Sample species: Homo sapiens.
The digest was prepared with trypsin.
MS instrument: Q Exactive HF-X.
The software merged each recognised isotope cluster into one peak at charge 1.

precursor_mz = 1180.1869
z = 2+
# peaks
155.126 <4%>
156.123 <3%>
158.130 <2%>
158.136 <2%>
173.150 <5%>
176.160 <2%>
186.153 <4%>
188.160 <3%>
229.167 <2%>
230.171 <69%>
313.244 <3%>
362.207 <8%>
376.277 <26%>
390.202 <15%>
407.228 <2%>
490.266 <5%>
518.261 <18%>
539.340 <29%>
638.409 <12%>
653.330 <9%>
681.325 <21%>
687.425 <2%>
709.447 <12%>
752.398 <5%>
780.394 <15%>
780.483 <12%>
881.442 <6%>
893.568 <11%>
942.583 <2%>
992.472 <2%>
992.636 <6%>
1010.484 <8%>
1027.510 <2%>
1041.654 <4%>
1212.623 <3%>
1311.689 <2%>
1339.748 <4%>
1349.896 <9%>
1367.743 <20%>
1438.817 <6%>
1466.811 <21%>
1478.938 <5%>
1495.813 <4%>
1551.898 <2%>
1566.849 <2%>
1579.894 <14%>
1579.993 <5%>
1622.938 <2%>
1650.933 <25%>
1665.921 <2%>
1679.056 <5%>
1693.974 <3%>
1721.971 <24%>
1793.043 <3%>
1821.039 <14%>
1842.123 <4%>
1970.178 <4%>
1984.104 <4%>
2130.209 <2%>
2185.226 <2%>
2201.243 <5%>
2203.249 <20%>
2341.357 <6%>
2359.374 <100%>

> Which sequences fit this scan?
(tmt)-C(cam)QYVTEK(tmt)VLAAVYK(tmt)
Chance of being right: 99%

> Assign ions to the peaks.
376.28: y1, 539.34: y2, 638.41: y3, 709.45: y4, 780.48: y5, 893.57: y6, 992.64: y7, 1349.90: y8, 1478.94: y9, 1579.99: y10, 1679.06: y11, 1842.12: y12, 1970.18: y13, 390.20: b1, 518.26: b2, 681.33: b3, 780.39: b4, 881.44: b5, 1010.48: b6, 1367.74: b7, 1466.81: b8, 1579.89: b9, 1650.93: b10, 1721.97: b11, 1821.04: b12, 1984.10: b13, 992.47: b6-H2O, 362.21: a1, 490.27: a2, 653.33: a3, 752.40: a4, 1339.75: a7, 1438.82: a8, 1551.90: a9, 1622.94: a10, 1693.97: a11, 1793.04: a12, 2359.37: p, 687.43: int(VTEK(tmt)), 230.17: intact tag